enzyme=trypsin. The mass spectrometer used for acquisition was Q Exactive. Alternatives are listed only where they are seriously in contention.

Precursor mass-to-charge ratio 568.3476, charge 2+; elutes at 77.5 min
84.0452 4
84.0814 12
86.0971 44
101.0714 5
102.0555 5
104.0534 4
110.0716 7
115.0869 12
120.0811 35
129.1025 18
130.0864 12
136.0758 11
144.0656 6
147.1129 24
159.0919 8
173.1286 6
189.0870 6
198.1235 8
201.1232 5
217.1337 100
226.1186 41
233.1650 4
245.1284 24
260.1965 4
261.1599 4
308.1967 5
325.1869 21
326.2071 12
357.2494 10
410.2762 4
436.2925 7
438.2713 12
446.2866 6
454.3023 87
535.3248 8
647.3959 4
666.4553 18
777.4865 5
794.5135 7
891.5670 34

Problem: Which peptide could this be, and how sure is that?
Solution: PFPQVLPPLK (prob. 99%)

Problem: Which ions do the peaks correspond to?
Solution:
- 147.1129: y1
- 260.1965: y2
- 357.2494: y3
- 454.3023: y4
- 666.4553: y6
- 794.5135: y7
- 891.5670: y8
- 446.2866: y8++
- 245.1284: b2
- 129.1025: y1-H2O
- 130.0864: y1-NH3
- 436.2925: y4-H2O
- 777.4865: y7-NH3
- 217.1337: a2
- 198.1235: int(PQ-CO)
- 226.1186: int(PQ)
- 308.1967: int(LPP)
- 325.1869: int(PQV)
- 438.2713: int(PQVL)
- 535.3248: int(PQVLP)
- 84.0452: immonium Q-NH3
- 84.0814: immonium K-NH3
- 86.0971: immonium L/I
- 101.0714: immonium Q
- 120.0811: immonium F

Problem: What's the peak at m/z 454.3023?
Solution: The ion y4 accounts for m/z 454.3023: the last 4 residues (PPLK), charge 1+.

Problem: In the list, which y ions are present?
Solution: y1, y2, y3, y4, y6, y7 and y8.

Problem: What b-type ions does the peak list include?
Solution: b2.

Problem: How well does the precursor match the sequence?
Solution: That is an error of +0.5 ppm, since the calculated m/z is 568.3473.